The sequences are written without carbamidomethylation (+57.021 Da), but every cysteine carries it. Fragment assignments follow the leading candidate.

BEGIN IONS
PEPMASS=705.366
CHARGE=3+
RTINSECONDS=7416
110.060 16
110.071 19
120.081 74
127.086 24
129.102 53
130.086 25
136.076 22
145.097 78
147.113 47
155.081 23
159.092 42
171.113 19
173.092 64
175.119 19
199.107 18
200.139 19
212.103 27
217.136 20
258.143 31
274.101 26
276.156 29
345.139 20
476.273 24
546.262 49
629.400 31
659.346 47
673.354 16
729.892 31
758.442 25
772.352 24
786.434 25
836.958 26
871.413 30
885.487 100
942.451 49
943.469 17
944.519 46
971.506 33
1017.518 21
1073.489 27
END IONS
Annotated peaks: 129.102 = y1-H2O+, 130.086 = y1-NH3+, 145.097 = a2+, 147.113 = y1+, 155.081 = b2-H2O+, 171.113 = LG internal, 173.092 = b2+, 199.107 = PT internal, 212.103 = b3-H2O+, 258.143 = y2-H2O+, 274.101 = TGD internal, 276.156 = y2+, 345.139 = b4+, 476.273 = y4+, 673.354 = y12++, 729.892 = y13++, 786.434 = y14++, 836.958 = y15++, 885.487 = y16++, 971.506 = y18++
Call: ATGDPTLLELGRDAVESIEK (confidence 90%)
Formula: C90H152N24O34 | Monoisotopic mass: 2113.0903 Da | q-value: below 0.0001 | Protein: ER degradation-enhancing alpha-mannosidase-like protein 2 (Edem2, Q8BJT9) | Taxon: Mus musculus | Observed mass: 2113.076 Da
Further peaks fit a co-eluting peptide: YMHSGPVVAMVWEGLNVVK, 3+, precursor 706.03. Ions: 629.400 = y6+, 758.442 = y7+, 871.413 = b8+, 942.451 = b9+, 944.519 = y8+, 1073.489 = b10+

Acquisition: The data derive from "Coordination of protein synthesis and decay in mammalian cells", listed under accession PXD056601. The sample material stems from Mus musculus. Digested with trypsin. MS2 spectra: HCD, acquired on Orbitrap Exploris 480.